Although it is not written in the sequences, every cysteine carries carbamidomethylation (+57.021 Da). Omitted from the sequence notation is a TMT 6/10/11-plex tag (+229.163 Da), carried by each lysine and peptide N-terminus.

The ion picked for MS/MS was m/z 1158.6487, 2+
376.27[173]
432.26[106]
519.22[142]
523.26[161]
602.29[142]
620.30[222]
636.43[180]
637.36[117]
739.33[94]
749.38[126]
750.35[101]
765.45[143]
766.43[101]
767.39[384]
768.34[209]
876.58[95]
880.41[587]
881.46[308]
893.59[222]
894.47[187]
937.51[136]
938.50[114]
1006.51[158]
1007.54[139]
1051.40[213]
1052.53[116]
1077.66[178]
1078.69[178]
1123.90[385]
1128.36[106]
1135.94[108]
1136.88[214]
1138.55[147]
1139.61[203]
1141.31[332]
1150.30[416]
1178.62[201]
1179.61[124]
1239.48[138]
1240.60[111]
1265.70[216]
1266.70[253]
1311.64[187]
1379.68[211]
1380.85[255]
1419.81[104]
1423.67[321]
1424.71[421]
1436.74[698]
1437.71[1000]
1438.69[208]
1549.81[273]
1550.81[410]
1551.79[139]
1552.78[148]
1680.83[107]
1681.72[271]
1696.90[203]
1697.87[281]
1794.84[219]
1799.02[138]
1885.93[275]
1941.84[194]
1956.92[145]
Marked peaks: y(1) +K = 376.27, y(2) +F = 523.26, y(3) +L = 636.43, y(4) +E = 765.45, y(5) +Q = 893.59, y(6) +I = 1006.51, y(7) +A = 1077.66, y(8) +T = 1178.62, y(9) +S = 1265.70, y(10) +N = 1379.68, y(11) +G = 1436.74, y(12) +I = 1549.81, y(13) +F = 1696.90, b(2) +MA = 432.26, b(3) +S = 519.22, b(4) +T = 620.30, b(5) +F = 767.39, b(6) +I = 880.41, b(7) +G = 937.51, b(8) +N = 1051.40, b(9) +S = 1138.55, b(10) +T = 1239.48, b(12) +AI = 1423.67, b(13) +Q = 1551.79, b(14) +E = 1680.83, y(11)-NH3 = 1419.81, b(4)-H2O = 602.29, b(5)-H2O = 749.38, a(5) = 739.33, b(5) 13C = 768.34, b(6) 13C = 881.46, b(8) 13C = 1052.53, y(8) 13C = 1179.61, b(10) 13C = 1240.60, b(13) 13C = 1552.78
Top candidate: MASTFIGNSTAIQELFK
Posterior probability: 0.75
Other possibilities: MSATFIGNSTAIQELFK, probability 0.25
The evidence is split between these peptides.
Precursor neutral mass: 2315.283 Da

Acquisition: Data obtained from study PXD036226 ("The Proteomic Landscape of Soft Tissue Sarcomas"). Sample organism: Homo sapiens. Recorded for this sample: material: formalin-fixed paraffin-embedded tumour tissue; clinical group: soft tissue sarcoma; mixed: 10 sarcoma patient samples plus pooled reference; fraction: high-pH fraction 04. The enzyme used for digestion was trypsin. How were the spectra acquired? On Orbitrap Fusion Lumos, using CID. Fragment m/z values are accurate only to about 0.5.